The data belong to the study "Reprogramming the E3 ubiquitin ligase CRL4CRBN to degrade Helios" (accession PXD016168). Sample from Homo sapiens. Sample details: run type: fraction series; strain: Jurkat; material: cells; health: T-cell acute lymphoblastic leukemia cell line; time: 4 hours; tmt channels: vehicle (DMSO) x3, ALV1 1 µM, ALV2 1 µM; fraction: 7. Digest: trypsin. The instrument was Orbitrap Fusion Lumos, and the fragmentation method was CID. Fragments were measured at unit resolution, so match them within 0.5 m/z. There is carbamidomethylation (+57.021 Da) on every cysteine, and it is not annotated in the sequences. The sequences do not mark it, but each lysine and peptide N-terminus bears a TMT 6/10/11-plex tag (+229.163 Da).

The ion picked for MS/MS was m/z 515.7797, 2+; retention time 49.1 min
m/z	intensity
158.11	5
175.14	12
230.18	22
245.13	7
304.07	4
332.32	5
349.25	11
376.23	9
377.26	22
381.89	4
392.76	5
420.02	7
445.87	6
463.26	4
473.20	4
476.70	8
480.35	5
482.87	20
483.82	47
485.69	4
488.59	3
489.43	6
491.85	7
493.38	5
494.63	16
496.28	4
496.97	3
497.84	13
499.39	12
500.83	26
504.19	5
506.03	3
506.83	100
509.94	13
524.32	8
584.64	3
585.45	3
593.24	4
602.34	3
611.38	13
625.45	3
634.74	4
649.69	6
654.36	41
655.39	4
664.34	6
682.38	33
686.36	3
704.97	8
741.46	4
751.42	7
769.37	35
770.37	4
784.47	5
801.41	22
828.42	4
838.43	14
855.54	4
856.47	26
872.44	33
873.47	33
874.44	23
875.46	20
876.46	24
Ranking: {"FFSASSR": "firm"}
Mods: only the fixed ones
Chemical formula: C44[13C]4H72N11[15N]O13
Mass error: +0.2 ppm
Intensity explained: 43%
Protein match: Rab5 GDP/GTP exchange factor (RABGEF1, Q9UJ41)
Location: 104-110
Organism: Homo sapiens
Observed mass: 1029.545 Da
What each peak is: 158.11 = y1-NH3, 175.14 = y1, 349.25 = y3 or a1, 377.26 = b1, 496.28 = a2, 506.83 = precursor-H2O^2+, 524.32 = b2, 611.38 = b3, 654.36 = y6, 655.39 = y6 isotope, 664.34 = b4-H2O, 682.38 = b4, 741.46 = a5, 751.42 = b5-H2O, 769.37 = b5, 770.37 = b5 isotope, 828.42 = a6, 838.43 = b6-H2O, 856.47 = b6